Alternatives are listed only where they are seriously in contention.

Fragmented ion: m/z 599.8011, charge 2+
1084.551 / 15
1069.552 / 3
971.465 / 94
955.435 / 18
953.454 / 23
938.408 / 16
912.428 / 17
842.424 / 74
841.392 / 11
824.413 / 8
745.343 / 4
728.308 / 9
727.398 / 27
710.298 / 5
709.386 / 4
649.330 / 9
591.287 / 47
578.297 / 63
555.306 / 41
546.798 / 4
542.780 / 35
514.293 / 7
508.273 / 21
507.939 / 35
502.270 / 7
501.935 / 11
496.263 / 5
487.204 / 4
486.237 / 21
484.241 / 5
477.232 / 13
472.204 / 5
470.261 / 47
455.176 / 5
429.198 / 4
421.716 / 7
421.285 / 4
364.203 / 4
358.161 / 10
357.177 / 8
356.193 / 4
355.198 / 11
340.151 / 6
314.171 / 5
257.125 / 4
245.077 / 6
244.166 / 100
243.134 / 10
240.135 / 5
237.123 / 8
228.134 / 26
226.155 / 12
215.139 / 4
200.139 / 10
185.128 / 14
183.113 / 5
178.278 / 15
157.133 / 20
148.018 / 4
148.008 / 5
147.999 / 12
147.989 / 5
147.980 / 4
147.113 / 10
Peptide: [Carbamyl]-ALEDEKPEPK
How sure: 0.75
Lower-ranked matches: another sequence or form (confidence 0.25)
Measured neutral mass: 1197.588 Da
Peak labels: 147.113 (y1) | 200.139 (a2) | 215.139 (internal LE-CO) | 226.155 (y2-H2O) | 228.134 (b2) | 243.134 (internal LE) | 244.166 (y2) | 245.077 (internal ED) | 340.151 (internal LED-H2O) | 355.198 (y3-H2O) | 357.177 (b3) | 358.161 (internal LED) | 364.203 (y6^2) | 421.716 (y7^2) | 470.261 (y4) | 472.204 (b4) | 477.232 (y8-H2O^2) | 484.241 (internal EKPE) | 486.237 (y8^2) | 487.204 (internal LEDE) | 542.780 (y9^2) | 591.287 (prec-NH3^2) | 709.386 (y6-H2O) | 727.398 (y6) | 824.413 (y7-H2O) | 842.424 (y7) | 938.408 (b8-NH3) | 953.454 (y8-H2O) | 955.435 (b8) | 971.465 (y8) | 1084.551 (y9)

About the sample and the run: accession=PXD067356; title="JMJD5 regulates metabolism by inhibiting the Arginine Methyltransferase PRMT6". Organisms in this study: Homo sapiens and Mus musculus. Enzyme used for proteolysis: trypsin. Data were collected with HCD fragmentation on Orbitrap Fusion Lumos.